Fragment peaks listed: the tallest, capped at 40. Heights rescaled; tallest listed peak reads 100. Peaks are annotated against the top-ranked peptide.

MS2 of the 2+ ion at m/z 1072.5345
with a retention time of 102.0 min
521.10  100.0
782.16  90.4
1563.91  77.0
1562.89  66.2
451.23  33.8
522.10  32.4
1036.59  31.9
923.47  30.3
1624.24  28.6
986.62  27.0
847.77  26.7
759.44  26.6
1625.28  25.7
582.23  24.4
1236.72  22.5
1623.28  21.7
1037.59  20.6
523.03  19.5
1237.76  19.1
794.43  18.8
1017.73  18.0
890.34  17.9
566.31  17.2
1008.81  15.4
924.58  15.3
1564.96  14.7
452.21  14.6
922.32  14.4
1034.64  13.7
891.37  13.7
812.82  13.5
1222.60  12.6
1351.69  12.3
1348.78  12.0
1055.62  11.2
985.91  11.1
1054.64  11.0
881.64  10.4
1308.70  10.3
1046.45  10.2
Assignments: 566.31 is y2 +DK(+304.21), 794.43 is y4 +DI, 923.47 is y5 +E, 1036.59 is y6 +I, 1236.72 is y8 +SL, 1562.89 is y12, 782.16 is y12++, 847.77 is y13++ +M, 582.23 is b4, 890.34 is b8-H2O, 451.23 is y1 or b3, 924.58 is y5 13C, 1037.59 is y6 13C, 1237.76 is y8 13C, 1563.91 is y12 13C
Shortlist:
#1 (+42.01)-MNYMPGTASLIEDIDK(+304.21) [firm]
Mods: acetylation on the N-terminus and a TMTpro tag on K16
Molecular formula: C87[13C]7H151N19[15N]2O31S2
Calculated mass: 2143.0502 Da
Precursor mass error: +2.0 ppm
Intensity explained: 51%
Bonds covered: 7 of 15
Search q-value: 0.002
Organism: Homo sapiens
Observed mass: 2143.054 Da
Residues whose order the peaks leave open: M1-Y3, P5-A8, S9-L10, D13-I14, D15-K16

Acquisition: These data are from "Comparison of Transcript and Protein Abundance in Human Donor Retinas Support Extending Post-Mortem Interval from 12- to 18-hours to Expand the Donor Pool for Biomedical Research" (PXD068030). In terms of species, the sample is from Homo sapiens. Enzymatic digestion was performed using trypsin. MS instrument: Orbitrap Eclipse | fragmentation: CID. Fragment masses are of low resolution, good to about 0.5 m/z.